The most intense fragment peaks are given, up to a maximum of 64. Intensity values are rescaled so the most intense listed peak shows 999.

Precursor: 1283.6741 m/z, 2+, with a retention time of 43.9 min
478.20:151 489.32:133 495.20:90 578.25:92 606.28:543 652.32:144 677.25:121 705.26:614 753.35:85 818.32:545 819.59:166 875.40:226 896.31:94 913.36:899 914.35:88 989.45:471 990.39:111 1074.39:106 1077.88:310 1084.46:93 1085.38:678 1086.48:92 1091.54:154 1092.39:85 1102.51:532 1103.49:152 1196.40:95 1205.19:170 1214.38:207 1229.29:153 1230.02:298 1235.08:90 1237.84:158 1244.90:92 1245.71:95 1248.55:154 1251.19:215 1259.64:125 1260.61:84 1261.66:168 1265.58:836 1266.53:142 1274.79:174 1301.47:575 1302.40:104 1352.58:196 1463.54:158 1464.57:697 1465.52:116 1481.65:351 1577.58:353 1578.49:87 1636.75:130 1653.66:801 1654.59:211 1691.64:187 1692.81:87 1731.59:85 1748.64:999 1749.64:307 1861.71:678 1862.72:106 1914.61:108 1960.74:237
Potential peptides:
1) [+229.1629]-TFQVLGNLYSEGDC[+57.0215]TYLK[+229.1629] | 99%
Monoisotopic mass: 2565.3191 Da
Intensity explained: 84%
Backbone bonds with an ion: 14 of 17
Organism: Homo sapiens
Neutral mass: 2565.334 Da
Order taken from the database: T1-F2, G12-D13, L17-K18
Matched peaks: 478.20 [b2] | 489.32 [y2] | 578.25 [a3] | 606.28 [b3] | 652.32 [y3] | 677.25 [a4] | 705.26 [b4] | 753.35 [y4] | 818.32 [b5] | 875.40 [b6] | 896.31 [y5-NH3] | 913.36 [y5] | 914.35 [y5 isotope] | 989.45 [b7] | 990.39 [b7 isotope] | 1084.46 [b8-H2O] | 1085.38 [y7] | 1086.48 [y7 isotope] | 1102.51 [b8] | 1103.49 [b8 isotope] | 1196.40 [y8-H2O] | 1214.38 [y8] | 1248.55 [b9-NH3] | 1265.58 [b9] | 1266.53 [b9 isotope] | 1274.79 [precursor-H2O 2+] | 1301.47 [y9] | 1302.40 [y9 isotope] | 1352.58 [b10] | 1463.54 [b11-H2O] | 1464.57 [y10] | 1465.52 [y10 isotope] | 1481.65 [b11] | 1577.58 [y11] | 1578.49 [y11 isotope] | 1636.75 [b13-NH3] | 1653.66 [b13] | 1654.59 [b13 isotope] | 1691.64 [y12] | 1692.81 [y12 isotope] | 1731.59 [y13-NH3] | 1748.64 [y13] | 1749.64 [y13 isotope] | 1861.71 [y14] | 1862.72 [y14 isotope] | 1960.74 [y15]

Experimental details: Organism: Homo sapiens. Sample conditions: material: cultured cells (cell lysate); medium: RPMI with 10% FBS. Proteins were subjected to digestion with trypsin. These are CID spectra acquired on Orbitrap Fusion Lumos. Low-resolution MS/MS; allow 0.5 m/z on fragment masses.